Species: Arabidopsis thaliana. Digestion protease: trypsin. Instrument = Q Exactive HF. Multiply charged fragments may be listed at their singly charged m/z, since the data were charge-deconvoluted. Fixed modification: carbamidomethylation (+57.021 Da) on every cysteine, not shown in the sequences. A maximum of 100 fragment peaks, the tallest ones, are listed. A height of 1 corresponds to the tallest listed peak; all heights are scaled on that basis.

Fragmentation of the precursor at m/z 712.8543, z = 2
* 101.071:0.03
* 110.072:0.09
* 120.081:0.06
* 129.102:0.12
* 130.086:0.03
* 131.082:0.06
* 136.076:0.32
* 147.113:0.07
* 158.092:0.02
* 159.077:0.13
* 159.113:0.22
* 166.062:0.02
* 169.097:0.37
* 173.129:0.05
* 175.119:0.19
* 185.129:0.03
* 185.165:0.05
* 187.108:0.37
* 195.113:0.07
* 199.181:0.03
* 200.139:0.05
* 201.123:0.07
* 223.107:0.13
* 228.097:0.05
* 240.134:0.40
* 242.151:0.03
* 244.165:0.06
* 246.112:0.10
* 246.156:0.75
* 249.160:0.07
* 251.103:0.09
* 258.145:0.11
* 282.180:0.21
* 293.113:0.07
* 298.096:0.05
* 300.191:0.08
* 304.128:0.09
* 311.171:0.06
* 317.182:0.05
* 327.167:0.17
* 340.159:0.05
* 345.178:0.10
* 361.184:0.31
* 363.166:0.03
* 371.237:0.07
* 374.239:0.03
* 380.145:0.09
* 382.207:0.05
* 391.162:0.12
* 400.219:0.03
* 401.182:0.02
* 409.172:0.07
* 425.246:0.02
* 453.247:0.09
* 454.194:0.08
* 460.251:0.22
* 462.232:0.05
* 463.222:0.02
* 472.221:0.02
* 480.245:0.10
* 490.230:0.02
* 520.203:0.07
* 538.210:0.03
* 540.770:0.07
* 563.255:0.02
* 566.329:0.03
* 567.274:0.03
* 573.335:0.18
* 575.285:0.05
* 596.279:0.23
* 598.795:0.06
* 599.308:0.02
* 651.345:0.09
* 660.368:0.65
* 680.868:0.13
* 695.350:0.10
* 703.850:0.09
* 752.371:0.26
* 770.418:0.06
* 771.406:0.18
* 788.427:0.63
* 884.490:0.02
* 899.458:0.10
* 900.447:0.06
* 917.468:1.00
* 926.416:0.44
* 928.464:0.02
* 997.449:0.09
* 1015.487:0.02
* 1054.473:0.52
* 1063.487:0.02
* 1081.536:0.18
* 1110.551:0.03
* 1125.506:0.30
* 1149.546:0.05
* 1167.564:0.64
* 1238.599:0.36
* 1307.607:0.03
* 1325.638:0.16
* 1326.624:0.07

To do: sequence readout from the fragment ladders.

Since the precursor at m/z 712.8543 has charge 2+, its neutral mass is 1423.694 Da.

Beginning at water plus a proton (19.018), read the y ions from the C-terminus:
y1 175.119: +156.101 = R
y2 246.156: +71.037 = A
y3 361.184: +115.028 = D
y4 460.251: +99.067 = V
y5 573.335: +113.084 = L/I
y6 660.368: +87.033 = S
y7 788.427: +128.059 = Q
y8 917.468: +129.041 = E
y10 1167.564: +250.096 = tentatively S + Y, order unknown
y11 1238.599: +71.035 = A
y12 1325.638: +87.039 = S
Gap from the last y ion to MH+: 99.06 = V

Here is the b series, read from the N-terminus and starting from a proton (1.007):
b2 187.108: +186.101 = tentatively S + V, order unknown
b3 258.145: +71.037 = A
b4 345.178: +87.033 = S

Across the two ladders, b 345.178 to the complement of y 917.468: 163.06 = Y

We match the spectrum to VSASYEQSLVDAR, calculated mass 1423.694 Da. The mass differences alone cannot distinguish L from I.

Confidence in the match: 0.99
Explained peaks: 175.119 y1, 246.156 y2, 361.184 y3, 460.251 y4, 573.335 y5, 660.368 y6, 788.427 y7, 917.468 y8, 540.770 y9^2, 1167.564 y10, 1238.599 y11, 1325.638 y12, 187.108 b2, 258.145 b3, 345.178 b4, 158.092 y1-NH3, 770.418 y7-H2O, 771.406 y7-NH3, 899.458 y8-H2O, 900.447 y8-NH3, 1149.546 y10-H2O, 575.285 y10-H2O^2, 169.097 b2-H2O, 240.134 b3-H2O, 327.167 b4-H2O, 490.230 b5-H2O, 159.113 a2, 317.182 a4, 703.850 precursor-H2O^2, 131.082 int. SA-CO, 159.077 int. SA, 173.129 int. SL-CO, 201.123 int. SL, 223.107 int. SY-CO, 251.103 int. SY, 282.180 int. SLV-H2O, 293.113 int. YE, 300.191 int. SLV, 380.145 int. SYE, 409.172 int. SASY, 101.071 immonium Q, 136.076 immonium Y